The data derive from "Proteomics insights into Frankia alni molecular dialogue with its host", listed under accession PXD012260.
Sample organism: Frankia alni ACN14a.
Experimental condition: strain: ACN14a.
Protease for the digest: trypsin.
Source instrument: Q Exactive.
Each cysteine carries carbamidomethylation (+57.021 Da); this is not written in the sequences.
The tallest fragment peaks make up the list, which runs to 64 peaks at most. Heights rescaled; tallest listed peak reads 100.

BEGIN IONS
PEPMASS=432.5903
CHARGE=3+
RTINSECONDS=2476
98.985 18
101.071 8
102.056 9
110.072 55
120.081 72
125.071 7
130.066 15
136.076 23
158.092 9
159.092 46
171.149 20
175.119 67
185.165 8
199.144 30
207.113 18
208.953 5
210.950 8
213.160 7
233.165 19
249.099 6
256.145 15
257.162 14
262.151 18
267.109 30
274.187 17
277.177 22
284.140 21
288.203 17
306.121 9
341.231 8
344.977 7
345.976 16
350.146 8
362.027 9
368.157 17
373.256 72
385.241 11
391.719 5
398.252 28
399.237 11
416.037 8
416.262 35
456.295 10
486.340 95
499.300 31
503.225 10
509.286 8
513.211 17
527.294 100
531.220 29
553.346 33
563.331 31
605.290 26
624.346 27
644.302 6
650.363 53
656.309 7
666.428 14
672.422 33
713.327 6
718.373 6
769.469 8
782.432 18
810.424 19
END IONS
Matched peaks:
m/z 175.119: y1 +R
m/z 274.187: y2 +V
m/z 373.256: y3 +V
m/z 486.340: y4 +I
m/z 672.422: y5 +W
m/z 769.469: y6 +P
m/z 385.241: y6^2
m/z 341.231: b3 +RIA
m/z 398.252: b4 +G
m/z 527.294: b5 +E
m/z 624.346: b6 +P
m/z 810.424: b7 +W
m/z 158.092: y1-17
m/z 257.162: y2-17
m/z 509.286: b5-18
m/z 499.300: a5
m/z 782.432: a7
m/z 399.237: internal WIV
m/z 102.056: Imm-E
m/z 159.092: Imm-W
Potential peptides:
  RIAGEPWIVVR (99%)
Formula: C60H98N18O14; Precursor error: -1.5 ppm; Bonds covered: 8 of 10; Organism: Frankia alni; Precursor neutral mass: 1294.749 Da; Order not shown by the fragments: R1-A3